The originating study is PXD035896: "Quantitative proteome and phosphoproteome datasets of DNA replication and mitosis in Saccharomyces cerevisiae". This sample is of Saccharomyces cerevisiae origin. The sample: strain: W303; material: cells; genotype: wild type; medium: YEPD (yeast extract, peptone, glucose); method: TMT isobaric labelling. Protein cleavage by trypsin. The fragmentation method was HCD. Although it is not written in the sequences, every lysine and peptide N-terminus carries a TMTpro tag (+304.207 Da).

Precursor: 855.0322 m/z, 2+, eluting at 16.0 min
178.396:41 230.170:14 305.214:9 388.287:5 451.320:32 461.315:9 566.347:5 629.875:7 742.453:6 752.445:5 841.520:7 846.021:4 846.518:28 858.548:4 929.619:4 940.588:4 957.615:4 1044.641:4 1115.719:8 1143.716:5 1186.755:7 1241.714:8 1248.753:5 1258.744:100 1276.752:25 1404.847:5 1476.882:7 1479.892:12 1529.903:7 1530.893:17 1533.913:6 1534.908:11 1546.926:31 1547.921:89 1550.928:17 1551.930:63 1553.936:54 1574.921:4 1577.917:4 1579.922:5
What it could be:
* RQGLVVSVDK (secure)
Calculated monoisotopic mass: 1708.0492 Da
Backbone bonds with an ion: 6 of 9
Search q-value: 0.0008
Source protein: Multiprotein-bridging factor 1 (MBF1, O14467)
Location: 37-46
Organism: Saccharomyces cerevisiae
Order not shown by the fragments: Q2-V5
Fragment ions: 451.320 (y(1)+), 566.347 (y(2)+), 752.445 (y(4)+), 1248.753 (y(9)+), 461.315 (b(1)+), 858.548 (b(5)+), 957.615 (b(6)+), 1044.641 (b(7)+), 1143.716 (b(8)+), 1258.744 (b(9)+), 629.875 (b(9)++), 742.453 (b(4)-NH3+), 841.520 (b(5)-NH3+), 940.588 (b(6)-NH3+), 1241.714 (b(9)-NH3+), 929.619 (a(6)+), 1115.719 (a(8)+), 846.021 (precursor-H2O++), 846.518 (precursor-NH3++), 305.214 (tag ion)